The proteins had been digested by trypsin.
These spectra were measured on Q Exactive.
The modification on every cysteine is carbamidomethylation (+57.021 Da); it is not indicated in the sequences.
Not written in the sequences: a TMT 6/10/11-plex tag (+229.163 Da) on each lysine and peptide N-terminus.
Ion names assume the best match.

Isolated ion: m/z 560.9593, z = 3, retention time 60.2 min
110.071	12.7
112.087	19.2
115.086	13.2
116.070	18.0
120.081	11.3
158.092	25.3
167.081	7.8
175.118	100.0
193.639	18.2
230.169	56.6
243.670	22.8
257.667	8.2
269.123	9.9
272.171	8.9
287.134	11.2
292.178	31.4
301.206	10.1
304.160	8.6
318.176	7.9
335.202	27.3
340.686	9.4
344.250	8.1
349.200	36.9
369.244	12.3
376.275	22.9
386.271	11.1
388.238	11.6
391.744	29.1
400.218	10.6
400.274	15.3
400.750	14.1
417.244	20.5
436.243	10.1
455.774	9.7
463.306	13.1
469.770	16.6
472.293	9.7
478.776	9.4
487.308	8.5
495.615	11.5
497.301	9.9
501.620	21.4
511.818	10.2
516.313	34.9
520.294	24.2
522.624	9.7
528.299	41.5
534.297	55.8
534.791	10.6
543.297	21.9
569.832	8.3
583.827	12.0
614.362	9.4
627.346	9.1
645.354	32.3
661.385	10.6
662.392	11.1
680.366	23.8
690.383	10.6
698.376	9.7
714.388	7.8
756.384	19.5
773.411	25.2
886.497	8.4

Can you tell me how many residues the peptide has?
Its length is 11 residues.

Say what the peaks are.
y1 +R: 175.118
y2 +E: 304.160
y3 +L: 417.244
y4 +V: 516.313
y5 +E: 645.354
y6 +Q: 773.411
y7 +L: 886.497
b1 +R: 386.271
b1(2+): 193.639
b2(2+) +Q: 257.667
y1-NH3: 158.092
y2-NH3: 287.134
y3-NH3: 400.218
y5-H2O: 627.346
y6-NH3: 756.384
b2-NH3: 497.301
b3-H3PO4(2+): 292.178
b4-H3PO4(2+): 349.200
b6-H3PO4(2+): 469.770
b7-H3PO4(2+): 534.297
b8-H3PO4(2+): 583.827
precursor-H3PO4(3+): 528.299
imm(R-NH3): 112.087
whole tag: 230.169

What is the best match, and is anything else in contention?
* RQS(ph)NLQEVLER - 0.99